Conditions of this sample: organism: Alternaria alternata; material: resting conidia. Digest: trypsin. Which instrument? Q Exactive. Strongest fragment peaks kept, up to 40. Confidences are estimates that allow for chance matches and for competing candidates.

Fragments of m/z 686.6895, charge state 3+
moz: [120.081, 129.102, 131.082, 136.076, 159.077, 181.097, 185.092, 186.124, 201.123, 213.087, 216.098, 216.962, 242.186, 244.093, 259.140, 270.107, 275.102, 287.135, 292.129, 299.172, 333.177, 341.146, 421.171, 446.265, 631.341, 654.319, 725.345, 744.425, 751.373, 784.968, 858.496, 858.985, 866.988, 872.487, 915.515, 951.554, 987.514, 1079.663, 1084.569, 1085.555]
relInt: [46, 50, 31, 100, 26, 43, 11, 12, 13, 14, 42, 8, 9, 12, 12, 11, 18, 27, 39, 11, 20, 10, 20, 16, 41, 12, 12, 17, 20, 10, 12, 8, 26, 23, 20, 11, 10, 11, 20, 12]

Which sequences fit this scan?
SAGAIGKQFNPDGAIGQIGEK - very strong

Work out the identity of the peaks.
immonium F at 120.081, y1-H2O at 129.102, a2 at 131.082, b2 at 159.077, b3 at 216.098, internal DGA at 244.093, a4 at 259.140, internal PDG at 270.107, b4 at 287.135, internal IGQ at 299.172, y3 at 333.177, internal PDGA at 341.146, y4 at 446.265, y6 at 631.341, y7 at 744.425, y9 at 872.487, y10 at 987.514, y11 at 1084.569

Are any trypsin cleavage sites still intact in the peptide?
1 missed: after K7.

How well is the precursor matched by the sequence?
The m/z should be 686.6920 in theory, so the error is -3.6 ppm.